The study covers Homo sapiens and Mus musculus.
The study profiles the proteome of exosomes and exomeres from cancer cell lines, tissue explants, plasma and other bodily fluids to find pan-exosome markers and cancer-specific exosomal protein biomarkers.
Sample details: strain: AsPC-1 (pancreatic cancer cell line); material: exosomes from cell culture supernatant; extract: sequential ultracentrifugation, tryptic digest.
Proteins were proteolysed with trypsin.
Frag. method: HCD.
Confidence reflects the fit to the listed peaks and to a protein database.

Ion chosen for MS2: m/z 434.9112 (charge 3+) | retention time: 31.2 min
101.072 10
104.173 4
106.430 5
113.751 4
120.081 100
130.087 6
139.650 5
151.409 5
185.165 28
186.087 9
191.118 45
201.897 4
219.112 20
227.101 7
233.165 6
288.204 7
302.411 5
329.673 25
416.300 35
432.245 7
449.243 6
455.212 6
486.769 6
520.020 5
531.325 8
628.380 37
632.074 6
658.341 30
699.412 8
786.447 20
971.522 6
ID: AFIGQSAPDIRK
P(correct): 99%
Not ruled out: none close
Explained intensity: 65% | Bonds covered: 7 of 11 | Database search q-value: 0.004 | Organism: Mus musculus | Observed mass: 1301.712 Da
Annotated peaks:
101.072 10 immonium Q
104.173 4 n/a
106.430 5 n/a
113.751 4 n/a
120.081 100 immonium F
130.087 6 y1-NH3
139.650 5 n/a
151.409 5 n/a
185.165 28 n/a
186.087 9 GQ internal
191.118 45 a2
201.897 4 n/a
219.112 20 b2
227.101 7 n/a
233.165 6 n/a
288.204 7 n/a
302.411 5 n/a
329.673 25 n/a
416.300 35 y3
432.245 7 n/a
449.243 6 y8-NH3^2+
455.212 6 n/a
486.769 6 n/a
520.020 5 n/a
531.325 8 y4
628.380 37 y5
632.074 6 n/a
658.341 30 n/a
699.412 8 y6
786.447 20 y7
971.522 6 y9